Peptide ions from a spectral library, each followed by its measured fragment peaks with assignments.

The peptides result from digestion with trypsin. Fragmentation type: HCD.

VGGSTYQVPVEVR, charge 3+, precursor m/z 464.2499
101.071 20 immonium Q
104.053 7
110.072 3
116.071 1
119.049 1
120.081 5
129.066 4
129.103 4 a2
136.076 40 immonium Y
156.077 1
157.098 3 b2
157.134 7
158.093 4 y1-NH3
165.055 2
169.134 13 VP-CO internal
171.077 1
175.119 13 y1
181.097 1
182.082 4
183.113 3
185.129 3
187.090 1
192.104 1
197.129 5 VP internal
200.140 2 QV-CO internal
201.111 2
201.123 2 VE-CO internal
210.087 1
214.119 3 b3
226.084 1
227.272 4
228.134 1 QV internal
229.118 2 VE internal
233.093 2
237.124 2
244.093 1
247.108 1
257.125 1
257.161 2 y2-NH3
262.071 1
267.109 3
269.138 2
274.188 24 y2
274.207 1
278.114 1
279.098 2
283.139 2 b4-H2O
285.120 4
288.203 2
291.648 1
292.129 5 YQ internal
297.121 1
300.180 22 y5(2+)
303.130 2 GGST internal
315.130 2
325.151 2
326.171 7 PVE internal
334.140 1
339.166 2
356.193 1
357.177 1
366.177 6
368.194 2
374.203 2 a5
384.189 10 b5-H2O
386.203 2 y3-NH3
393.178 2 TYQ internal
394.174 1
402.201 5 b5
403.198 1
403.230 13 y3
425.241 2 VPVE internal
430.173 1
438.200 1
448.184 3
466.194 3
477.211 2
499.254 2
500.255 2
502.230 2
502.299 15 y4
519.255 1
529.241 5
537.268 3 a6
547.252 5 b6-H2O
558.231 1
565.263 4 b6
581.341 2 y5-H2O
582.278 4
582.332 2
599.352 100 y5
640.272 1
657.302 2
658.285 1
665.324 2 a7
675.310 3 b7-H2O
693.320 3 b7
698.421 10 y6
826.479 3 y7
989.541 2 y8
Certainty: high

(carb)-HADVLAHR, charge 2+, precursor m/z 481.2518
102.055 9
110.071 100 immonium H
111.069 2
115.087 2
120.081 1
129.102 70
130.086 12
136.076 2
138.066 2
147.113 15
153.077 10 a1
155.082 5
156.077 2
158.092 2 y1-NH3
171.113 3
171.149 7
173.092 24
175.119 24 y1
179.093 2
180.077 2
181.072 8 b1
181.108 6
183.113 2
187.144 2
195.088 2
197.103 4
199.144 3
200.139 4
201.087 35
201.124 3
207.087 5
209.103 12
217.082 2
217.134 3
218.150 13
225.099 10
227.280 4
235.083 2
240.135 4
245.129 3
252.110 2 b2
278.125 1
287.135 3
295.152 2 y2-NH3
300.156 8
304.162 31
306.122 2
312.178 2 y2
324.131 3
331.234 1
350.110 19
381.693 6
382.066 2
383.215 8 y3
387.152 2
419.188 2
421.184 5
449.178 4
450.744 2
451.238 2
453.190 2
459.749 17
471.739 5
474.185 2
475.189 2
490.224 4
496.299 13 y4
511.200 2
518.257 3
528.207 3
529.209 3
535.302 2
561.263 13
562.265 18
594.236 2
595.367 15 y5
611.242 5
612.244 9
629.254 5
630.256 7
632.352 30
660.331 10
661.335 19
665.327 5
693.369 2 y6-NH3
697.331 2
707.322 2
710.394 16 y6
715.346 2
724.329 2
725.328 4
735.389 2
736.390 4
743.344 3
759.405 4
760.398 14
762.379 19
781.432 23 y7
823.423 10
848.374 5
Certainty: fairly high

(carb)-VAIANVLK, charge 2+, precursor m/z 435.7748
110.071 2
115.087 100 a1
120.081 1
129.102 5 y1-H2O
130.086 4 y1-NH3
143.082 52 b1
143.118 14
147.113 11 y1
157.134 9 AI-CO internal
169.061 1
169.097 2
171.113 11
185.129 7 AI internal
186.087 15 AN internal
186.124 5 a2
199.180 2
213.160 1 VL internal
214.119 24 b2
227.266 3
227.282 5
239.114 1
239.177 1
240.135 2
242.187 3 y2-H2O
256.165 4 AIA internal
257.162 2
260.197 16 y2
260.214 1
282.182 1
284.197 2
285.156 20 ANV internal
299.171 12 IAN internal
299.208 1 a3
325.188 1
327.203 4 b3
329.219 2 y6(2+)
339.166 2
342.214 2
353.219 2
356.193 4
359.266 8 y3
370.209 11 AIAN internal
370.245 7 a4
371.193 1
381.214 2
398.240 15 b4
424.256 3
441.282 5
452.251 5
456.283 3 y4-NH3
466.303 2
469.277 11
473.308 11 y4
511.325 2
527.320 2 y5-NH3
537.342 1
544.346 41 y5
565.338 1
582.362 1
657.430 30 y6
728.467 44 y7
738.454 1
Certainty: fairly high

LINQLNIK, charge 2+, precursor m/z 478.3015
100.256 2
110.071 7
114.091 3
120.081 8
129.102 11 y1-H2O
130.086 5 y1-NH3
132.077 8
136.076 5
147.113 14 y1
158.092 2
159.092 2
159.114 3
173.128 5
175.119 6
183.113 3
187.145 2
199.181 100 a2
200.139 4 IN-CO internal
201.124 4
203.119 3
210.352 2
226.082 8
227.175 14 b2
227.269 8
227.285 6
228.134 10 IN internal
242.150 3 QL internal
243.109 32 NQ internal
260.197 8 y2
294.181 3
297.406 2
318.671 3
321.157 2
339.166 5
341.212 13
356.193 22 INQ internal
357.213 6 y3-NH3
374.240 21 y3
384.188 4
422.252 2
447.252 24
453.210 8
468.294 3
469.276 3 b4
470.236 19 NQLN internal
480.745 2
487.325 20 y4
496.055 2
549.271 2
566.290 4
582.283 3
583.320 11
598.358 5 y5-NH3
615.383 6 y5
625.369 4
695.376 3
712.400 12 y6-NH3
729.426 65 y6
740.398 3
825.486 4 y7-NH3
842.509 13 y7
Certainty: high